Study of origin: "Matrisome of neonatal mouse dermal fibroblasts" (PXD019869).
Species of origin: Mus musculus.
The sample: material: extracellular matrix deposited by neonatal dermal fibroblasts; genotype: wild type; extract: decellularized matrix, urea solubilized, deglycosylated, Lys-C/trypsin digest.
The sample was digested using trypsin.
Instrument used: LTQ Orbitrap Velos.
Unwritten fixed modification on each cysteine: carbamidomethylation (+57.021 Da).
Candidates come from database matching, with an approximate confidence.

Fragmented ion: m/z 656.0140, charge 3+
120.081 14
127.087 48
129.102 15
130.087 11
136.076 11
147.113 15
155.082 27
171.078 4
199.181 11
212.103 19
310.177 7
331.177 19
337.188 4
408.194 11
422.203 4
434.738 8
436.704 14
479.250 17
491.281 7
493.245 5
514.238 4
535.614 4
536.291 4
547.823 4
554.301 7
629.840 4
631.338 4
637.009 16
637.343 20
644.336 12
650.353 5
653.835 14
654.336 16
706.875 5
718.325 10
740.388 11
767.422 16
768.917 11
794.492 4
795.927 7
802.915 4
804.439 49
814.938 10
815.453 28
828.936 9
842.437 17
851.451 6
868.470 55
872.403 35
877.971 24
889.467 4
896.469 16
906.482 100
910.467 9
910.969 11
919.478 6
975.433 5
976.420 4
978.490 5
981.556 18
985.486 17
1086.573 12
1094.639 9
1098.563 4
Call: GPGFANRGDILTGRPFYK
Estimated confidence: 0.99
Not ruled out: none
Error: -1.0 ppm
Source protein: Fibrillin-2 (Fbn2, Q61555)
Residues: 1048-1065
Ion assignments:
imm F	120.081
a2	127.087
y1-H2O	129.102
y1-NH3	130.087
imm Y	136.076
y1	147.113
b2	155.082
b3	212.103
y2	310.177
int PFY	408.194
y7^2	434.738
b9^2	436.704
y8^2	491.281
b10^2	493.245
y4-H2O	536.291
y9^2	547.823
y4	554.301
y17^3	637.009
y17^3 iso1	637.343
b14^2	706.875
y6	767.422
y13^2	768.917
y14-NH3^2	795.927
y14^2	804.439
b16^2	828.936
y7-NH3	851.451
y7	868.470
b9	872.403
y15^2	877.971
y16^2	906.482
b17^2	910.467
b17^2 iso1	910.969
y8	981.556
b10	985.486
y9	1094.639
b11	1098.563